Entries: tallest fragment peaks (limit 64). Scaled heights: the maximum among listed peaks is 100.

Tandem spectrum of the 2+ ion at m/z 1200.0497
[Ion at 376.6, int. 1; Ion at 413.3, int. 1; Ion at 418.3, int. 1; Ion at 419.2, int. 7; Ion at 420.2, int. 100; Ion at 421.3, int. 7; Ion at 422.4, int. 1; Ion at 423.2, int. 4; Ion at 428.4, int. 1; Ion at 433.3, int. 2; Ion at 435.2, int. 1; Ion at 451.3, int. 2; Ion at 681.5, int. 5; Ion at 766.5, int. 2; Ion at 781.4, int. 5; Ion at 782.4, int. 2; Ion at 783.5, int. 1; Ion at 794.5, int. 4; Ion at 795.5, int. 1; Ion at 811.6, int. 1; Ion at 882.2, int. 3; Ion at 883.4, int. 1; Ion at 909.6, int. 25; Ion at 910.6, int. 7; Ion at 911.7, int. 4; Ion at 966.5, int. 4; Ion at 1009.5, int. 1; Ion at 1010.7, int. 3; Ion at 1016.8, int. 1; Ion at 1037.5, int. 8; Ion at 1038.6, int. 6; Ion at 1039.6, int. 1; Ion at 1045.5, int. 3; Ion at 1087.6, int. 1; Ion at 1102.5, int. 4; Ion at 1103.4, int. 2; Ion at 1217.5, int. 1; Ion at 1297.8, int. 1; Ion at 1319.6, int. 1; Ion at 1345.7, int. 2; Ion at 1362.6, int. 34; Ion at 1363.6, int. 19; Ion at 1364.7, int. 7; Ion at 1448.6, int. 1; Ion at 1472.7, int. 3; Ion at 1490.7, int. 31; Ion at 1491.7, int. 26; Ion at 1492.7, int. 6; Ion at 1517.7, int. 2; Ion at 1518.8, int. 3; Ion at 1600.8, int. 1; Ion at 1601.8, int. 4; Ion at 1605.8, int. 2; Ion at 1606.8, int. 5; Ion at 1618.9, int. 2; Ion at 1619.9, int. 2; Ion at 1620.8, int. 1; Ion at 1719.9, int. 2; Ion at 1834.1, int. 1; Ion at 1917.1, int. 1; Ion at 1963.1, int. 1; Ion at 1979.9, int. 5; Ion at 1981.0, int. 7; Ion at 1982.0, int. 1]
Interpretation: (+304.21)-DFNLDGAPYGYTPFC(+57.02)DSR
Probability correct: 0.99
Monoisotopic mass: 2398.0843 Da; Error: +0.2 ppm; Intensity explained: 79%; Bond coverage: 10 of 17; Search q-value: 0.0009; Observed mass: 2398.085 Da; Residues the ladder does not order: F2-N3, P8-Y9, P13-R18
Fragment annotation: 781.4 y6 | 1045.5 y8 | 1102.5 y9 | 1362.6 y11 | 1490.7 y13 | 1979.9 y17 | 420.2 b1 | 681.5 b3 | 794.5 b4 | 909.6 b5 | 966.5 b6 | 1037.5 b7 | 1517.7 b11 | 1345.7 y11-17 | 1472.7 y13-18 | 1601.8 b12-17 | 421.3 b1+i | 782.4 y6+i | 795.5 b4+i | 910.6 b5+i | 1038.6 b7+i | 1103.4 y9+i | 1363.6 y11+i | 1491.7 y13+i | 1981.0 y17+i

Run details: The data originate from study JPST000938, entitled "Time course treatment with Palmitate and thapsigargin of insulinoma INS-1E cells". The specimen is from Rattus rattus. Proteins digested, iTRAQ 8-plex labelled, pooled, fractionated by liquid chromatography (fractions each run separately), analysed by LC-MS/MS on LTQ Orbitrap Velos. Recorded for this sample: material: INS-1E insulinoma cells; strain: INS-1E. Protease used: trypsin. Instrument: LTQ Orbitrap Velos (fragmentation by CID). Expect fragment mass errors of up to 0.5 m/z.